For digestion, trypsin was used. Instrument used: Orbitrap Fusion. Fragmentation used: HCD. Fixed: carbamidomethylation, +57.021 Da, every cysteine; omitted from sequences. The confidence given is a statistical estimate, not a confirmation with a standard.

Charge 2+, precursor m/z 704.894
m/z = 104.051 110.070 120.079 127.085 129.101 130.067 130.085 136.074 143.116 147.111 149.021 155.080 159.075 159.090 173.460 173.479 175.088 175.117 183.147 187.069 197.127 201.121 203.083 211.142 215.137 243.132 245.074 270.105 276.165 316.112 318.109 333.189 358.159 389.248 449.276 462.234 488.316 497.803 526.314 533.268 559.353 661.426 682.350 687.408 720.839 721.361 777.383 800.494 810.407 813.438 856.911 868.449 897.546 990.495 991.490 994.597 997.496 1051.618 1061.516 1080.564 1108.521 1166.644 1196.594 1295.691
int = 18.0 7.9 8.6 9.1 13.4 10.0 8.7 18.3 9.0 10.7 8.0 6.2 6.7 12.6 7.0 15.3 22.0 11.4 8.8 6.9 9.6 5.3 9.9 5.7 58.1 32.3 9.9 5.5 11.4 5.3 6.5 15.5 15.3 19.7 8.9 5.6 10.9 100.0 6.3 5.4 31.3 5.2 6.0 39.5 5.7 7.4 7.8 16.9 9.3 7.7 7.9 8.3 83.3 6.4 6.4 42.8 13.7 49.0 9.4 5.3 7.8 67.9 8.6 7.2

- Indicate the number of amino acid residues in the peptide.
  The peptide is 13 residues long.

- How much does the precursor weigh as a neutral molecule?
  From (m/z − 1.00728) × 2 we get 1407.773 Da.

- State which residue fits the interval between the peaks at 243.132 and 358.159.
  Gap: 115.027 | Match: aspartate (D) | Residue mass: 115.027

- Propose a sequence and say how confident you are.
  1. LEDGPPLQAVLTR	very strong

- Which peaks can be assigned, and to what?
  y(1) at 175.117, y(2) at 276.165, y(3) at 389.248, y(4) at 488.316, y(5) at 559.353, y(6) at 687.408, y(7) at 800.494, y(8) at 897.546, y(8) 2+ at 449.276, y(9) at 994.597, y(9) 2+ at 497.803, y(10) at 1051.618, y(10) 2+ at 526.314, y(11) at 1166.644, y(12) at 1295.691, b(2) at 243.132, b(3) at 358.159, a(2) at 215.137, int GP-CO at 127.085, int GP at 155.080, int PL-CO at 183.147, int PL at 211.142, int ED at 245.074, int DGP at 270.105

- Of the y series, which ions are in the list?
  y1, y2, y3, y4, y5, y6, y7, y8, y9, y10, y11 and y12.

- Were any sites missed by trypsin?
  No, none.